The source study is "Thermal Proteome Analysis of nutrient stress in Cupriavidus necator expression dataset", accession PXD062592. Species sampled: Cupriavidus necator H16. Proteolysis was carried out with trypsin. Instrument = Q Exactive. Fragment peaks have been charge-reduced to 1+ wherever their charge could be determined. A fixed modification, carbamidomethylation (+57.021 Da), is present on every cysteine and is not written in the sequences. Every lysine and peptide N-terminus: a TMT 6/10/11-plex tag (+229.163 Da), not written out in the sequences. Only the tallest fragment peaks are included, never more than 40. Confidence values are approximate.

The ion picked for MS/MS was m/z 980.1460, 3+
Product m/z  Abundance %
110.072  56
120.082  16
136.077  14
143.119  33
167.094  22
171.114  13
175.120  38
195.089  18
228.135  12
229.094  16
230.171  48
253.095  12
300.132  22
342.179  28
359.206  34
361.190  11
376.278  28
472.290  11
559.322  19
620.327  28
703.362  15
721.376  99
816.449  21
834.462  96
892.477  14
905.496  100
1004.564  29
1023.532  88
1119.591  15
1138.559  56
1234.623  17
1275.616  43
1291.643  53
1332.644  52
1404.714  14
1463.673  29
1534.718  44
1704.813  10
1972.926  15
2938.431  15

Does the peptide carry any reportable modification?
No, nothing to report.

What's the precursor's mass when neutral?
Using (m/z − 1.00728) × 3, the mass is 2937.416 Da.

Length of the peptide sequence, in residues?
25 residues long.

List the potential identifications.
EFNTIAVDDGIAMGHDGMLYSLPSR [confident, 99%]

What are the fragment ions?
175.120 y1+, 472.290 y4+, 559.322 y5+, 1023.532 y9+, 1138.559 y10+, 1275.616 y11+, 1332.644 y12+, 1463.673 y13+, 1534.718 y14+, 1704.813 y16+, 620.327 b3+, 721.376 b4+, 834.462 b5+, 905.496 b6+, 1004.564 b7+, 1119.591 b8+, 1234.623 b9+, 1291.643 b10+, 1404.714 b11+, 1972.926 b17+, 342.179 y3-NH3+, 228.135 y4-NH3++, 703.362 b4-H2O+, 816.449 b5-H2O+, 2938.431 precursor+, 143.119 internal AV-CO, 167.094 internal GH-CO, 171.114 internal AV, 195.089 internal GH, 253.095 internal HD, 110.072 H immonium, 120.082 F immonium, 136.077 Y immonium, 230.171 tag ion